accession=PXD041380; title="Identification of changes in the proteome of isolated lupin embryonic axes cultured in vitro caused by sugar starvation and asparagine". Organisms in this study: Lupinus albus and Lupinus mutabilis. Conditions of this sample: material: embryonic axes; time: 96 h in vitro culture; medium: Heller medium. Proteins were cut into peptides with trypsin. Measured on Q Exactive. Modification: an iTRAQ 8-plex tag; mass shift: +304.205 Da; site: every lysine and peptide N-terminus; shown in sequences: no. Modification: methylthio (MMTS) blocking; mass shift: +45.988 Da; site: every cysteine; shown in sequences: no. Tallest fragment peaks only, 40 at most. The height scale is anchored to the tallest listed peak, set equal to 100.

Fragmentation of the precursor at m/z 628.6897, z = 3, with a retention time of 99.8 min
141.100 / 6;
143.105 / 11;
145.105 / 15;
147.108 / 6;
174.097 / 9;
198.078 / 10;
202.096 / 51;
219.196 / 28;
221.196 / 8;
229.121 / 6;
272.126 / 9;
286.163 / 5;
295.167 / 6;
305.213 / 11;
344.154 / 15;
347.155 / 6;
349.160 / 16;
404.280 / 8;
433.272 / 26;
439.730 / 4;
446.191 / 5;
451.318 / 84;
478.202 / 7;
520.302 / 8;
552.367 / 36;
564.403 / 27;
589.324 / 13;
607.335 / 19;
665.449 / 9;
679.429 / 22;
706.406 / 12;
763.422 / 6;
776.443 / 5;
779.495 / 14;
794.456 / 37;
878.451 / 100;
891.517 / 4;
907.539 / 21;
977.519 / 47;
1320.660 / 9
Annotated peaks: y1+ (451.318), y2+ (564.403), y3+ (679.429), y4+ (794.456), y5+ (907.539), b1+ (433.272), b2+ (520.302), b3+ (607.335), b4+ (706.406), b5+ (763.422), b6+ (878.451), b7+ (977.519), b10+ (1320.660), y4-H2O+ (776.443), b3-H2O+ (589.324), LD internal (229.121), VGD internal (272.126), intact tag (305.213)
What it could be: {"QSSVGDVLDDLK": "near certain"}
Modified residues: only the fixed ones | Monoisotopic mass: 1883.0461 Da | Bond coverage: 11 of 11 | Order taken from the database: none